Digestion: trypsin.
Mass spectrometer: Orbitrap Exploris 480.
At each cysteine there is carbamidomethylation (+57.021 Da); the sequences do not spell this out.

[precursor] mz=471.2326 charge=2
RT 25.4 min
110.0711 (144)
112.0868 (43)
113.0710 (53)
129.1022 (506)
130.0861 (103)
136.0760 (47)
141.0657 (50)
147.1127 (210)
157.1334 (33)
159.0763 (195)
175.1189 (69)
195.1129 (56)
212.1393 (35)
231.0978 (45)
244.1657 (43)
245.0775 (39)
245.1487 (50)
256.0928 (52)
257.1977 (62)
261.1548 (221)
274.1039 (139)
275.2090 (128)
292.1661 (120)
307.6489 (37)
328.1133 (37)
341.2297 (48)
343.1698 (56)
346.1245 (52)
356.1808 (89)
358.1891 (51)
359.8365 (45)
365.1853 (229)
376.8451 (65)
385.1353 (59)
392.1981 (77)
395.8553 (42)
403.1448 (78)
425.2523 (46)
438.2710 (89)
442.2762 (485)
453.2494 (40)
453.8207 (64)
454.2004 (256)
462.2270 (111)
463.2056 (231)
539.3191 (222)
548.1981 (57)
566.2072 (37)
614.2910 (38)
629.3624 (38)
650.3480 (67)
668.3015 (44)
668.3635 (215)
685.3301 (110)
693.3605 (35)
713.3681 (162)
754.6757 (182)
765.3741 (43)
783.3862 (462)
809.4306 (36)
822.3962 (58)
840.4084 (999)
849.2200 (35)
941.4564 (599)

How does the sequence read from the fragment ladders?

The precursor ion at m/z 471.2326 carries charge 2+, so its neutral mass is 940.451 Da.

From a start of water plus a proton (19.018), the y ions read from the C-terminal end:
y1 147.1127: +128.0949 = K
y2 275.2090: +128.0963 = K
y3 438.2710: +163.0620 = Y
y4 539.3191: +101.0481 = T
y5 668.3635: +129.0444 = E
y6 783.3862: +115.0227 = D
y7 840.4084: +57.0222 = G
What remains between the final y ion and the whole peptide (MH+)? 101.05 = T

Start at 1.007 (a proton) and follow the b series from the N-terminus:
b2 159.0763: +158.0690 = a mass that would fit A + S, or G + T
b3 274.1039: +115.0276 = D
b4 403.1448: +129.0409 = E

The match is the peptide TGDETYKK. Its calculated mass is 940.450 Da.

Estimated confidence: confident
Matched peaks: 840.4084 is y7; 941.4564 is precursor; 129.1022 is y1-H2O; 783.3862 is y6; 539.3191 is y4; 261.1548 is y4-H2O(2+); 668.3635 is y5; 147.1127 is y1; 159.0763 is b2; 274.1039 is b3; 275.2090 is y2; 292.1661 is internal YK; 462.2270 is precursor-H2O(2+); 130.0861 is y1-NH3; 438.2710 is y3; 403.1448 is b4; 392.1981 is y6(2+); 650.3480 is y5-H2O; 257.1977 is y2-H2O; 385.1353 is b4-H2O; 822.3962 is y7-H2O; 256.0928 is b3-H2O; 346.1245 is internal DET; 141.0657 is b2-H2O; 136.0760 is imm(Y); 231.0978 is internal ET; 765.3741 is y6-H2O; 245.0775 is internal DE; 328.1133 is internal DET-H2O